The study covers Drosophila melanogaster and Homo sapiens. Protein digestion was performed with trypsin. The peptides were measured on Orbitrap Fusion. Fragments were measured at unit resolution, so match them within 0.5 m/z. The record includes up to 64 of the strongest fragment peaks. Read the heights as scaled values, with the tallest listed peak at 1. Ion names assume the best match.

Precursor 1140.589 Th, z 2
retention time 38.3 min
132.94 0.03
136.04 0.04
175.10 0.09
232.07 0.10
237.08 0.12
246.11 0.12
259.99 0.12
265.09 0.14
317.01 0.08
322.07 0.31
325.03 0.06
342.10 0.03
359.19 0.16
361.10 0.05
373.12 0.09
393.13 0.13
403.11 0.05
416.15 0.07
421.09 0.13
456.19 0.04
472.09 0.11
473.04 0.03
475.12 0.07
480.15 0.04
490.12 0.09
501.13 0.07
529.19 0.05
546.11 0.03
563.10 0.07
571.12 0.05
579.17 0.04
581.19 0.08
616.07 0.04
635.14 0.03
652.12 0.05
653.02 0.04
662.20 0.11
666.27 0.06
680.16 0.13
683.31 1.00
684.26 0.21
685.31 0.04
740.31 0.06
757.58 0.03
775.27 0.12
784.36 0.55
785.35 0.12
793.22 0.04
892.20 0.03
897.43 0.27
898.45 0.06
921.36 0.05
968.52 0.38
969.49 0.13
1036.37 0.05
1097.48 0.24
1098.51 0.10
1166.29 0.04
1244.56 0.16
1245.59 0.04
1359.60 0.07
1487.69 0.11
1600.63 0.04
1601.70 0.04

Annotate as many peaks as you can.
y1+ +R	175.10
y2+ +A	246.11
y3+ +L	359.19
y4+ +L	472.09
y6+ +PN	683.31
y7+ +T	784.36
y8+ +L	897.43
y9+ +A	968.52
y10+ +E	1097.48
y11+ +F	1244.56
y12+ +D	1359.60
y13+ +Q	1487.69
y14+ +L	1600.63
b2+ +TY	265.09
b3+ +G	322.07
b4+ +V	421.09
b5+ +C[Carbamidomethyl]	581.19
b6+ +V	680.16
b7+ +L	793.22
b8+ +Q	921.36
b9+ +D	1036.37
y3-NH3+	342.10
y6-NH3+	666.27
b4-H2O+	403.11
b5-H2O+	563.10
b6-H2O+	662.20
b7-H2O+	775.27
a2+	237.08
a4+	393.13
a6+	652.12
immonium Y	136.04
y4+ isotope	473.04
y6+ isotope	684.26
y7+ isotope	785.35
y8+ isotope	898.45
y9+ isotope	969.49
y10+ isotope	1098.51
y11+ isotope	1245.59
y14+ isotope	1601.70

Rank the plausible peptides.
TYGVC[Carbamidomethyl]VLQDFEALTPNLLAR
Match probability: 99%

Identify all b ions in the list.
b2, b3, b4, b5, b6, b7, b8 and b9.

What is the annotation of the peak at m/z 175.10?
What appears at m/z 175.10 is y1+, namely the last residue (R), charge 1+.

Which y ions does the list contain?
y1, y2, y3, y4, y6, y7, y8, y9, y10, y11, y12, y13 and y14.

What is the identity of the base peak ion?
Peak at m/z 683.31, assigned y6+: the last 6 residues (PNLLAR), charge 1+.